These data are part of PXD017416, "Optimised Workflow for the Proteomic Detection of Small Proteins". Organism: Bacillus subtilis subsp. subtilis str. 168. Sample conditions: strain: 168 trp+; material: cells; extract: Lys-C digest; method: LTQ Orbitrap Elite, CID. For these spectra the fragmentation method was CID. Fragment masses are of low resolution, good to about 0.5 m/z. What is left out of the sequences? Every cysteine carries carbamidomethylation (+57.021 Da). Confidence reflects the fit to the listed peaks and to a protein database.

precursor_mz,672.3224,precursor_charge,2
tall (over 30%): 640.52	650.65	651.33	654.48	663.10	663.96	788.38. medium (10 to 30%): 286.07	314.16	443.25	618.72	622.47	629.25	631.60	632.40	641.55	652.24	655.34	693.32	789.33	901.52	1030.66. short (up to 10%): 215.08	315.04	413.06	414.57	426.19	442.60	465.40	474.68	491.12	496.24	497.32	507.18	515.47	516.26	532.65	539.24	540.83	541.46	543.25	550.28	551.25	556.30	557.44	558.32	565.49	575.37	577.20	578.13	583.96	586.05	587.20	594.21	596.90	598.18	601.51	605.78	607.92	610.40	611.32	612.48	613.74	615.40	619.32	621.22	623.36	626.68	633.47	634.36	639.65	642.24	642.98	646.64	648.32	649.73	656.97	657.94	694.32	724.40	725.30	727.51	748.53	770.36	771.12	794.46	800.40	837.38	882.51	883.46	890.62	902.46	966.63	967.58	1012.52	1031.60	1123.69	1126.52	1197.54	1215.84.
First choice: (carb)-GNVEIHTNAM(ox)AK
Estimated confidence: 80%
Assigned peaks:
* 215.08 = b2
* 286.07 = a3
* 314.16 = b3
* 426.19 = b4-NH3
* 443.25 = b4
* 539.24 = b5-NH3
* 550.28 = y5
* 551.25 = y5 isotope
* 556.30 = b5
* 622.47 = y11++
* 651.33 = y6
* 652.24 = y6 isotope
* 663.10 = precursor-H2O++
* 693.32 = b6
* 694.32 = b6 isotope
* 770.36 = y7-H2O
* 788.38 = y7
* 789.33 = y7 isotope
* 794.46 = b7
* 883.46 = y8-H2O
* 901.52 = y8
* 902.46 = y8 isotope
* 1012.52 = y9-H2O
* 1030.66 = y9
* 1031.60 = y9 isotope
* 1126.52 = b10
* 1197.54 = b11